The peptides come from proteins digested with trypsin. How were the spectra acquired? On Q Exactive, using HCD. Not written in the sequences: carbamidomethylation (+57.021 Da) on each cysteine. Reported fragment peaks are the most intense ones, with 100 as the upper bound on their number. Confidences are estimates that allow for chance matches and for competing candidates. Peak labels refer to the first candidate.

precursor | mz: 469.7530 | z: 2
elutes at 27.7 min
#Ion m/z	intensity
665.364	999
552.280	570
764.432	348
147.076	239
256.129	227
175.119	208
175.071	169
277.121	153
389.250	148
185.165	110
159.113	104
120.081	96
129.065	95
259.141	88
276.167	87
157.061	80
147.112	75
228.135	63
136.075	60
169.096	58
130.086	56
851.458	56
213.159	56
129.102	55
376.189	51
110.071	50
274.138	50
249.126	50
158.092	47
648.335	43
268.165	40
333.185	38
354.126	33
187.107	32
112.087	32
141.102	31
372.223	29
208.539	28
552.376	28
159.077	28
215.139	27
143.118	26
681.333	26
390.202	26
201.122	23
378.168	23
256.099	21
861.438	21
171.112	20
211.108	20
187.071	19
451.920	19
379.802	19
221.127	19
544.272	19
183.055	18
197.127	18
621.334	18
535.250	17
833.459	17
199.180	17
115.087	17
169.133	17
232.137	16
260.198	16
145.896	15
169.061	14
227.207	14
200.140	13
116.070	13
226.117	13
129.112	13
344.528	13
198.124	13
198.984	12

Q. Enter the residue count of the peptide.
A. Length: 8 residues.

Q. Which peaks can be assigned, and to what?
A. 175.119 is y1 +R | 276.167 is y2 +T | 389.250 is y3 +I | 552.280 is y4 +M[Dioxidation] | 665.364 is y5 +L | 333.185 is y5^2 | 764.432 is y6 +V | 851.458 is y7 +S | 175.071 is b2 +SS | 274.138 is b3 +V | 158.092 is y1-17 | 259.141 is y2-17 | 372.223 is y3-17 | 535.250 is y4-17 | 648.335 is y5-17 | 833.459 is y7-18 | 157.061 is b2-18 | 256.129 is b3-18 | 147.076 is a2 | 159.113 is int SV-28 | 169.096 is int SV-18 | 185.165 is int VL-28 | 187.107 is int SV | 197.127 is int IT-18 | 213.159 is int VL | 215.139 is int IT | 249.126 is int LM[Dioxidation]-28 | 277.121 is int LM[Dioxidation] | 376.189 is int VLM[Dioxidation] | 378.168 is int M[Dioxidation]IT | 390.202 is int LM[Dioxidation]I | 112.087 is imm R-17 | 129.112 is imm R

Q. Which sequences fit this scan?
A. SSVLM[Dioxidation]ITR (confidence 0.90)

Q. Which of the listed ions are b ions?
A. b2 and b3.

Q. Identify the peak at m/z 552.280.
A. The signal at m/z 552.280 is annotated y4: the last 4 residues (MITR), charge 1+.